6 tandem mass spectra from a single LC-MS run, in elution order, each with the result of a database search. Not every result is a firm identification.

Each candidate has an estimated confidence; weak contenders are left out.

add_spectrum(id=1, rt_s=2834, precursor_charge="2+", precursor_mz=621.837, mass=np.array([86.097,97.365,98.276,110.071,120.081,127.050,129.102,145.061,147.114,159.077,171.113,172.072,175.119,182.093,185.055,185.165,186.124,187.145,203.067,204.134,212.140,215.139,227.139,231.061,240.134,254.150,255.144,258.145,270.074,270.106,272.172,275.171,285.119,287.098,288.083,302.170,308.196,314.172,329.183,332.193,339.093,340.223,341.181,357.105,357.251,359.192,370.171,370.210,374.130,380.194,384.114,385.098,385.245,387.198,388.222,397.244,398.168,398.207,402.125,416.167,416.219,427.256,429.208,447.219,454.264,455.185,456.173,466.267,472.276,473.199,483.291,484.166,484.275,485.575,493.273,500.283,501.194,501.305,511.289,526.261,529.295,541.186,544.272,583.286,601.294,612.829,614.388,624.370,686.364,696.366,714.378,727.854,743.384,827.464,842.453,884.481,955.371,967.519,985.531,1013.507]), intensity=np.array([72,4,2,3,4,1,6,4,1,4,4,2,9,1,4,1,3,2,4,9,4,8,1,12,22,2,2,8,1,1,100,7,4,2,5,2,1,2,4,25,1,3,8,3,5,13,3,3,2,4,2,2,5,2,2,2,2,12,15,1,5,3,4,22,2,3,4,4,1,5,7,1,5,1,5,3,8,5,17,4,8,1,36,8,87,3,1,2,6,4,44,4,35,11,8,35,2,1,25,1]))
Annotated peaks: 86.097 -> imm(L/I) | 127.050 -> b2-H2O | 129.102 -> y1-H2O | 145.061 -> b2 | 147.114 -> y1 | 159.077 -> TG internal | 171.113 -> GL internal | 186.124 -> y2-H2O | 187.145 -> IT-CO internal | 204.134 -> y2 | 215.139 -> IT internal | 240.134 -> b3-H2O | 258.145 -> b3 | 275.171 -> y3 | 302.170 -> SIT internal | 332.193 -> y4 | 341.181 -> b4-H2O | 359.192 -> b4 | 385.245 -> ITGL internal | 398.168 -> PN[+0.9840]GAG internal | 398.207 -> b5-H2O | 447.219 -> y5 | 493.273 -> y11++ | 501.305 -> a6 | 511.289 -> b6-H2O | 529.295 -> b6 | 544.272 -> y6 | 601.294 -> y7 | 612.829 -> precursor-H2O++ | 624.370 -> b7-H2O | 714.378 -> y8 | 827.464 -> y9 | 884.481 -> y10 | 967.519 -> y11-H2O | 985.531 -> y11
Peptide call: GSITGLIGPN[+0.9840]GAGK (very high)
Backbone bonds with an ion: 12 of 13 | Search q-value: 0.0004

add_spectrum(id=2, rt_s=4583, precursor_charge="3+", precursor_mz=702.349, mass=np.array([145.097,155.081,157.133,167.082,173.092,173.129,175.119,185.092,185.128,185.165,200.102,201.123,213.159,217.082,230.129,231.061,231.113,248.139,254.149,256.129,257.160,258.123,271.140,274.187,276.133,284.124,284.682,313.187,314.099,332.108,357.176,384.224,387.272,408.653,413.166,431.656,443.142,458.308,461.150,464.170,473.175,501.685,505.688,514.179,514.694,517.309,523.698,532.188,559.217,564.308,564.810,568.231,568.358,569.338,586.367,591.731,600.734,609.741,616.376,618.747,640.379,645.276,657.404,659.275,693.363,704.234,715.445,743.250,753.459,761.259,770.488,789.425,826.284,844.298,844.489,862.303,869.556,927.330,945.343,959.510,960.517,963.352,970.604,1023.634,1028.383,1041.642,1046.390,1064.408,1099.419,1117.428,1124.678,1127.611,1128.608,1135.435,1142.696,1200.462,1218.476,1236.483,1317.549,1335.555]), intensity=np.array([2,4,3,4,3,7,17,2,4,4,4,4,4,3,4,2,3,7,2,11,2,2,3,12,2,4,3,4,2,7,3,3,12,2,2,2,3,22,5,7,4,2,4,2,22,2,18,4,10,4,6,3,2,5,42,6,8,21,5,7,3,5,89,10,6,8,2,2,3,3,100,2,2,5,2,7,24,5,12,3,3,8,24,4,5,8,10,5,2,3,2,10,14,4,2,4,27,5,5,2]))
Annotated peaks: 145.097 -> TA-CO internal | 155.081 -> TA-H2O internal | 157.133 -> LA-CO internal | 173.092 -> TA internal | 173.129 -> TV-CO internal | 175.119 -> y1 | 185.128 -> LA internal | 185.165 -> VL-CO internal | 200.102 -> AQ internal | 201.123 -> TV internal | 213.159 -> VL internal | 217.082 -> b2 | 231.061 -> N[+0.9840]D internal | 257.160 -> y2-NH3 | 271.140 -> AQA internal | 274.187 -> y2 | 313.187 -> LAQ internal | 314.099 -> b3-H2O | 332.108 -> b3 | 384.224 -> LAQA internal | 387.272 -> y3 | 443.142 -> b4-H2O | 458.308 -> y4 | 461.150 -> b4 | 514.179 -> b5-H2O | 532.188 -> b5 | 569.338 -> y5-NH3 | 586.367 -> y5 | 640.379 -> y6-NH3 | 657.404 -> y6 | 704.234 -> b7 | 743.250 -> b8-H2O | 753.459 -> y7-NH3 | 761.259 -> b8 | 770.488 -> y7 | 844.298 -> b9-H2O | 862.303 -> b9 | 869.556 -> y8 | 945.343 -> b10-H2O | 963.352 -> b10 | 970.604 -> y9 | 1023.634 -> y10-H2O | 1041.642 -> y10 | 1046.390 -> b11-H2O | 1064.408 -> b11 | 1117.428 -> b12-H2O | 1124.678 -> y11-H2O | 1135.435 -> b12 | 1142.696 -> y11 | 1218.476 -> b13-H2O | 1236.483 -> b13 | 1317.549 -> b14-H2O | 1335.555 -> b14
Peptide call: TN[+0.9840]DEAGDGTTTATVLAQAIVR (very high)
Backbone bonds with an ion: 18 of 20 | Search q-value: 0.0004

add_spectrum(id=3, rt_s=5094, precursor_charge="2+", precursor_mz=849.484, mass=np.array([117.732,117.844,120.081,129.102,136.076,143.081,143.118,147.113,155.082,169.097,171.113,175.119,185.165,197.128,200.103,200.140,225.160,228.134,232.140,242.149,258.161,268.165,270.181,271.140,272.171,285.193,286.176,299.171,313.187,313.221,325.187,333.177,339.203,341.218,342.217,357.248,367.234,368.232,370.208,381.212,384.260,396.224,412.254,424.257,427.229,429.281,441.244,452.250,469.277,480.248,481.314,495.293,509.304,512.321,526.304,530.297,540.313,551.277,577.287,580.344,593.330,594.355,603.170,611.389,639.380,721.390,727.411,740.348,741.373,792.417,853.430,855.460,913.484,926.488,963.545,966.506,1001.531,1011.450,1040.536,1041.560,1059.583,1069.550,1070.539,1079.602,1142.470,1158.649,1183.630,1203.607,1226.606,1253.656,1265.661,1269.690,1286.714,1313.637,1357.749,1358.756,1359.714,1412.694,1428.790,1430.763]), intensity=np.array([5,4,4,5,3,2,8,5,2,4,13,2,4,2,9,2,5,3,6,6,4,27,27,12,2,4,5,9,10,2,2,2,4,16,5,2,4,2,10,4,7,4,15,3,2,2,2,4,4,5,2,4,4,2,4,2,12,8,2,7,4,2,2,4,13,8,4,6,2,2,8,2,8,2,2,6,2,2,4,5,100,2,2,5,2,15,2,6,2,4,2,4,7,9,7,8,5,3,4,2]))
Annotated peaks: 120.081 -> imm(F) | 129.102 -> y1-H2O | 143.081 -> AA internal | 143.118 -> a2 | 147.113 -> y1 | 171.113 -> b2 | 197.128 -> VP internal | 200.103 -> AQ internal | 200.140 -> QV-CO internal | 228.134 -> QV internal | 242.149 -> VAA internal | 268.165 -> PLG internal | 270.181 -> b3 | 271.140 -> AAQ internal | 299.171 -> AQV internal | 313.187 -> AGLA internal | 313.221 -> a4 | 325.187 -> QVP internal | 333.177 -> y3 | 339.203 -> PLGA internal | 341.218 -> b4 | 367.234 -> VPLG internal | 370.208 -> VAAQ internal | 384.260 -> a5 | 396.224 -> AQVP internal | 412.254 -> b5 | 480.248 -> y4 | 509.304 -> PLGAGL internal | 512.321 -> a6 | 530.297 -> y11++ | 540.313 -> b6 | 551.277 -> y5 | 611.389 -> a7 | 639.380 -> b7 | 721.390 -> y7 | 792.417 -> y8 | 1041.560 -> y11-H2O | 1059.583 -> y11 | 1158.649 -> y12 | 1269.690 -> y13-NH3 | 1286.714 -> y13 | 1357.749 -> y14 | 1358.756 -> y14 M+1 | 1428.790 -> y15
Peptide call: GIVAAQVPLGAGLAFADK (very high)
Backbone bonds with an ion: 12 of 17 | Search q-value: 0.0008

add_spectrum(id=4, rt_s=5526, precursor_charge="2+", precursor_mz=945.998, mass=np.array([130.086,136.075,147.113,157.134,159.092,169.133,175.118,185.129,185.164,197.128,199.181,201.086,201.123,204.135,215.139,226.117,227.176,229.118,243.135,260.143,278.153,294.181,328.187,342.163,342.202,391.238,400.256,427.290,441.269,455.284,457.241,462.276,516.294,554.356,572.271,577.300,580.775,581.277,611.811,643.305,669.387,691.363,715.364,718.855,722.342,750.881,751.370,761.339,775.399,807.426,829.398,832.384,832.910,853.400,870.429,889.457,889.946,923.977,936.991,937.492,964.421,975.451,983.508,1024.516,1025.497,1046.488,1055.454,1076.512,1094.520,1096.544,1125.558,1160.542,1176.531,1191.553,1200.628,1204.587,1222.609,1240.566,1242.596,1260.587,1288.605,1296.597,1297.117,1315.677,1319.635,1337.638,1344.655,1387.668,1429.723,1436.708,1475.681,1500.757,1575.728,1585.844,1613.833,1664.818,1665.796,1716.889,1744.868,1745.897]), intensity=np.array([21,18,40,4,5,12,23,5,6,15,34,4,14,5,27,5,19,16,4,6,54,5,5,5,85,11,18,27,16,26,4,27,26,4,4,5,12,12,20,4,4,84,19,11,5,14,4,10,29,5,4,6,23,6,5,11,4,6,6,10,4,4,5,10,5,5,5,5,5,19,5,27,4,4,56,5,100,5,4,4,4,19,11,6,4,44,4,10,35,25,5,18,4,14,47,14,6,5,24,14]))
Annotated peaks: 130.086 -> y1-NH3 | 147.113 -> y1 | 157.134 -> AL-CO internal | 185.129 -> AL internal | 199.181 -> a2 | 201.123 -> TV internal | 226.117 -> PQ internal | 227.176 -> b2 | 229.118 -> LD internal | 260.143 -> y2-H2O | 278.153 -> y2 | 328.187 -> DIV internal | 342.202 -> b3 | 391.238 -> y3 | 427.290 -> a4 | 441.269 -> LDIV internal | 455.284 -> b4 | 462.276 -> y4 | 554.356 -> b5 | 581.277 -> y5-H2O | 611.811 -> y11++ | 669.387 -> b6 | 718.855 -> y13++ | 775.399 -> y14++ | 832.910 -> y15++ | 889.457 -> y16++ | 936.991 -> precursor-H2O++ | 937.492 -> precursor-NH3++ | 1024.516 -> y9 | 1125.558 -> y10 | 1204.587 -> y11-H2O | 1222.609 -> y11 | 1319.635 -> y12-H2O | 1337.638 -> y12 | 1429.723 -> b13 | 1436.708 -> y13 | 1500.757 -> b14 | 1585.844 -> a15 | 1613.833 -> b15 | 1664.818 -> y15 | 1716.889 -> a16 | 1744.868 -> b16
Peptide call: LLDIVDPTPQTVDALMK, carrying a sodium ion in place of a proton (+21.982 Da) at an undetermined site (high)

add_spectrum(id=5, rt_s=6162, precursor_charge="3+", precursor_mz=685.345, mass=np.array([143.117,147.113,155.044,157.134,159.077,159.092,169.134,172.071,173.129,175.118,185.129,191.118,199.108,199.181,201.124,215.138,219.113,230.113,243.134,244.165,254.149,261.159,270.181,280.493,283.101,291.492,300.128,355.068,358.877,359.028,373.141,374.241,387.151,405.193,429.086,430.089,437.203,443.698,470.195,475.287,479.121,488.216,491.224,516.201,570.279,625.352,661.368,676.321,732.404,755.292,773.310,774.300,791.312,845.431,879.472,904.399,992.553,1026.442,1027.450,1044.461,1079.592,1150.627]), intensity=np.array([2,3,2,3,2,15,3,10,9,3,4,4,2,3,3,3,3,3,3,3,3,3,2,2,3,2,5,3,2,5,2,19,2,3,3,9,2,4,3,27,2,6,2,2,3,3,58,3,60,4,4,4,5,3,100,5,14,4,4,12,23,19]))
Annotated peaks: 147.113 -> y1 | 155.044 -> b2-NH3 | 157.134 -> IA-CO internal | 159.077 -> AS internal | 159.092 -> imm(W) | 172.071 -> b2 | 173.129 -> SI-CO internal | 185.129 -> IA internal | 191.118 -> FA-CO internal | 201.124 -> SI internal | 219.113 -> FA internal | 230.113 -> QT internal | 261.159 -> IF internal | 283.101 -> b3-NH3 | 300.128 -> b3 | 374.241 -> y4 | 405.193 -> FAW internal | 470.195 -> b5-H2O | 475.287 -> y5 | 488.216 -> b5 | 661.368 -> y6 | 732.404 -> y7 | 773.310 -> b8-H2O | 774.300 -> b8-NH3 | 791.312 -> b8 | 879.472 -> y8 | 904.399 -> b9 | 992.553 -> y9 | 1044.461 -> b11-H2O | 1079.592 -> y10 | 1150.627 -> y11
Peptide call: GNQTSTN[+0.9840]SIASIFAWTGGLK (high)
Backbone bonds with an ion: 13 of 19

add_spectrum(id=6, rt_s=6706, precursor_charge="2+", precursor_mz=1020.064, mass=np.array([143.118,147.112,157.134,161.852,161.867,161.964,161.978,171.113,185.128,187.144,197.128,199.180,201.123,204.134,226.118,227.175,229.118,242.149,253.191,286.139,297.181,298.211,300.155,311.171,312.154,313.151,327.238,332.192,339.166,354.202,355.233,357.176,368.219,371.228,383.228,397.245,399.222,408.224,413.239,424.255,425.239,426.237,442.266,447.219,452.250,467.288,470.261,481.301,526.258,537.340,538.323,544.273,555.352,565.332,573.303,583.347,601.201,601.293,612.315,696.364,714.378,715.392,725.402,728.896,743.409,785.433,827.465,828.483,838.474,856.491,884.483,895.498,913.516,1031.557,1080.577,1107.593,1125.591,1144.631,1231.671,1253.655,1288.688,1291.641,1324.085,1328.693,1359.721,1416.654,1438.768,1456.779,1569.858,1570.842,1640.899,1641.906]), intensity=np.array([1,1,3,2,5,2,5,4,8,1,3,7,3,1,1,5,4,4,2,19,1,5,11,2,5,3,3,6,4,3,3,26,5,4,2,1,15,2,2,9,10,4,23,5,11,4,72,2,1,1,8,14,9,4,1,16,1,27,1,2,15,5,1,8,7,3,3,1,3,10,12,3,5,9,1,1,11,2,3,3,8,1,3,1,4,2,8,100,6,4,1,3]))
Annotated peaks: 143.118 -> a2 | 147.112 -> y1 | 157.134 -> LA-CO internal | 171.113 -> b2 | 185.128 -> LA internal | 199.180 -> LL-CO internal | 201.123 -> SI internal | 204.134 -> y2 | 226.118 -> PAG internal | 227.175 -> LL internal | 229.118 -> LD internal | 286.139 -> b3 | 298.211 -> LAI internal | 300.155 -> DLA internal | 313.151 -> PAGS internal | 332.192 -> y4 | 371.228 -> a4 | 399.222 -> b4 | 413.239 -> LDLA internal | 426.237 -> PAGSI internal | 442.266 -> a5 | 447.219 -> y5 | 452.250 -> b5-H2O | 470.261 -> b5 | 544.273 -> y6 | 555.352 -> a6 | 565.332 -> b6-H2O | 573.303 -> PAGSIF internal | 583.347 -> b6 | 601.293 -> y7 | 714.378 -> y8 | 728.896 -> y16++ | 785.433 -> y17++ | 827.465 -> y9 | 884.483 -> y10 | 895.498 -> b10 | 1031.557 -> y11 | 1144.631 -> y12 | 1231.671 -> y13 | 1288.688 -> y14 | 1359.721 -> y15 | 1438.768 -> y16-H2O | 1456.779 -> y16 | 1569.858 -> y17 | 1640.899 -> y18
Peptide call: GLDLAIPAGSIFGLLGPN[+0.9840]GAGK (low); alternatively GIDLAIPAGSIFGLLGPN[+0.9840]GAGK (low)
The sequence fits with Ile and with Leu.

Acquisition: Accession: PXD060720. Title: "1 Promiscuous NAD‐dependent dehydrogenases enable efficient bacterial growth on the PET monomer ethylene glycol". The biological source of the sample is Paracoccus denitrificans SD1. The study asks which enzymes let Paracoccus denitrificans grow on the PET monomer ethylene glycol. Label-free whole-cell proteomics compared cells grown on ethylene glycol with cells grown on glyoxylate, and also profiled laboratory-evolved strains grown on ethylene glycol. Experimental condition: material: cells. Proteins were cut into peptides with trypsin. The instrument was Orbitrap Exploris 480, and the fragmentation method was HCD.